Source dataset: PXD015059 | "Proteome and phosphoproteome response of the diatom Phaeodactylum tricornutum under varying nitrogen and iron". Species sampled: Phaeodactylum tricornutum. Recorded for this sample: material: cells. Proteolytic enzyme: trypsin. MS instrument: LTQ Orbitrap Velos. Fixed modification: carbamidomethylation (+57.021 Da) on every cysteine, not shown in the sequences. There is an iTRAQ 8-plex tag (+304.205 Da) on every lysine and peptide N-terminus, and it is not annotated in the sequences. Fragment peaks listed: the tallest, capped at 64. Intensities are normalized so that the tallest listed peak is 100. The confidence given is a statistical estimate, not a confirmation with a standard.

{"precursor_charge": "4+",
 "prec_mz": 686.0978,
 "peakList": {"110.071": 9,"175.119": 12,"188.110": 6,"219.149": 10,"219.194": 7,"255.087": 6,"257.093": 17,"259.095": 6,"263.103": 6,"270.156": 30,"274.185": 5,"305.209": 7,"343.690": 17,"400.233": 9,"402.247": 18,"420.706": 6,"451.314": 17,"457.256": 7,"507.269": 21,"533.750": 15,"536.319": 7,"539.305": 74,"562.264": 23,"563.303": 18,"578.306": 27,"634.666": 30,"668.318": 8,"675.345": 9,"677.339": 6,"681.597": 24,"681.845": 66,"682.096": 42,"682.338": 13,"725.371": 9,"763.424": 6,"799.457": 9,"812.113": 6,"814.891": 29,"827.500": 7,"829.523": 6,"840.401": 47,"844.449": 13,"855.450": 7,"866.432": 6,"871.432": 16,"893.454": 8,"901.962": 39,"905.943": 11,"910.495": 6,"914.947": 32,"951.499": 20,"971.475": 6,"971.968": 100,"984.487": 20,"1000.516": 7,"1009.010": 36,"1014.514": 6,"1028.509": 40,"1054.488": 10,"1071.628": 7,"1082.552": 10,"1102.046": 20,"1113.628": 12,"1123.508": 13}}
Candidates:
1) SDAFDVDSTRTELSNLFHQVR | confident
Modifications: only the fixed ones | Calculated monoisotopic mass: 2740.3723 Da | Intensity explained: 77% | Bonds covered: 15 of 20 | Organism: Phaeodactylum tricornutum | Measured neutral mass: 2740.362 Da | Order not shown by the fragments: S1-D2, S8-E12
Matched peaks:
110.071: imm(H)
175.119: y(1)
263.103: internal-FD
270.156: y(4)++
274.185: y(2)
343.690: y(5)++
400.233: y(6)++
402.247: y(3)
457.256: y(7)++
507.269: b(2)
539.305: y(4)
563.303: y(14)+++
578.306: b(3)
634.666: y(16)+++
681.597: parent-H2O++++
681.845: parent-NH3++++
682.096: parent-NH3++++ M+1
725.371: b(4)
799.457: y(6)
814.891: b(12)++
840.401: b(5)
844.449: y(14)++
871.432: b(13)++
893.454: y(15)-NH3++
901.962: y(15)++
905.943: b(14)-H2O++
914.947: b(14)++
951.499: y(16)++
971.968: b(15)++
1009.010: y(17)++
1028.509: b(16)++
1054.488: b(7)
1082.552: y(18)++
1102.046: b(17)++
1113.628: y(9)